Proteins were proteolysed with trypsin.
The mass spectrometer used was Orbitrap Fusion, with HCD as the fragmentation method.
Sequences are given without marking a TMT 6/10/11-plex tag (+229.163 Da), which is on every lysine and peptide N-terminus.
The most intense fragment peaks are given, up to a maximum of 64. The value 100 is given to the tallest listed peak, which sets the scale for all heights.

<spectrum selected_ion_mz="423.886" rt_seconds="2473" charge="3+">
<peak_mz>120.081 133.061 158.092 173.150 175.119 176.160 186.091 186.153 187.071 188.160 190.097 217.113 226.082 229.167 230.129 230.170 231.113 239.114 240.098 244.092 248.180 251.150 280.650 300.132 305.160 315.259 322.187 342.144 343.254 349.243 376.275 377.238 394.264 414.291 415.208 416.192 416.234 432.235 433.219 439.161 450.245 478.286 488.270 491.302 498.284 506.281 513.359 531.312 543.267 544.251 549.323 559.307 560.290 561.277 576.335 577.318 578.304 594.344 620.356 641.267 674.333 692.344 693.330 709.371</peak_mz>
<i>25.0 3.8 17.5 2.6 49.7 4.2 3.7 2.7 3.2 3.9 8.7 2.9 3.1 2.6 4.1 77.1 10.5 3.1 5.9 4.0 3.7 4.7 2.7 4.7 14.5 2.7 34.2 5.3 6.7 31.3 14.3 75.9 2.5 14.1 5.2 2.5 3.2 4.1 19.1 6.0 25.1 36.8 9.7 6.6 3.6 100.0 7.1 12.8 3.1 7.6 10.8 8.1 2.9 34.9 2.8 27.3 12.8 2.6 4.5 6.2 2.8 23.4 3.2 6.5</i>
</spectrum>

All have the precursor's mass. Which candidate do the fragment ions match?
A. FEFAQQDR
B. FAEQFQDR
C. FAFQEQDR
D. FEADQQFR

Final answer: D, FEADQQFR. A count of matched b and y ions gives 3 for A, 4 for B, 2 for C and 9 for D.

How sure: almost certain
Ion assignments: 506.281 b2, 230.170 whole tag, 377.238 b1, 175.119 y1, 478.286 a2, 561.277 y4-NH3, 322.187 y2, 349.243 a1, 577.318 b3, 450.245 y3, 120.081 imm F, 692.344 b4, 433.219 y3-NH3, 158.092 y1-NH3, 305.160 y2-NH3, 578.304 y4, 549.323 a3, 488.270 b2-H2O, 559.307 b3-H2O, 432.235 y3-H2O, 244.092 internal-DQ, 187.071 internal-AD, 693.330 y5, 217.113 y3-NH3 2+, 560.290 y4-H2O, 674.333 b4-H2O